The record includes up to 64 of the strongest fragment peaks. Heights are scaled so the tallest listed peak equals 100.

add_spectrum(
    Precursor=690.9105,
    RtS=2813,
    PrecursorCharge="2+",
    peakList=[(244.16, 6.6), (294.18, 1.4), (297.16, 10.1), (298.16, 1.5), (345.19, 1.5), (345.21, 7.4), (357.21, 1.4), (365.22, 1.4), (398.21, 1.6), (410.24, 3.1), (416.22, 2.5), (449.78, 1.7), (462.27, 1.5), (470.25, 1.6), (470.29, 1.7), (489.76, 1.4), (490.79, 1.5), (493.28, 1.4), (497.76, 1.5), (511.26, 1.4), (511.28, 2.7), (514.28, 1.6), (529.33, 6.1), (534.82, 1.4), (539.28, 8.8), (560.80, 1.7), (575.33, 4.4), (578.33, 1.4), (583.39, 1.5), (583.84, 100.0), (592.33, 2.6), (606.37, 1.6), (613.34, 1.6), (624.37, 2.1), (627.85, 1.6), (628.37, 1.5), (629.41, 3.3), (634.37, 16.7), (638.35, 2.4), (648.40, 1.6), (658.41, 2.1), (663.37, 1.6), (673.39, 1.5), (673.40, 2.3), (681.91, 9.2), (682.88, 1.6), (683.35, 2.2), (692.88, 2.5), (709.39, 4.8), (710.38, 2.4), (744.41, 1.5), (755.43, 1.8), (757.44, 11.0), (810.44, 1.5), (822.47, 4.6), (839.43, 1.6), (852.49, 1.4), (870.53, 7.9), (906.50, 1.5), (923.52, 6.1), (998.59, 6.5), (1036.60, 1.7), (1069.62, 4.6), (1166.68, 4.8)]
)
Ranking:
1) ITPAQLEVAITPK [99%]
PTMs: none
Calculated monoisotopic mass: 1379.8024 Da
Precursor error: +2.9 ppm
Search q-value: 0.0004
Marked peaks:
y11(2+) 583.84
y12(2+) 634.37
y7 757.44
internal PAQ 297.16
prec-H2O(2+) 681.91
internal PAQLE 539.28
y8 870.53
y3 345.21
y2 244.16
y9 998.59
y5 529.33
b9 923.52
y11 1166.68
y10 1069.62
y11-NH3(2+) 575.33
internal PAQL 410.24
b5 511.28
internal PAQLEV 638.35
b6 624.37
b10 1036.60
b6-H2O 606.37
y9-H2O(2+) 490.79
b9-NH3 906.50
b3-H2O 294.18
b4-H2O 365.22
b5-H2O 493.28
b8 852.49

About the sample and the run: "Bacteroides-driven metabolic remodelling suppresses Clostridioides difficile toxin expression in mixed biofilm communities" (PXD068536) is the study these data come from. This sample is of Phocaeicola dorei CL02T00C15 origin. Recorded for this sample: strain: CL02T00C15; medium: SAB+ broth. Protein digestion was performed with trypsin. Run on timsTOF Pro.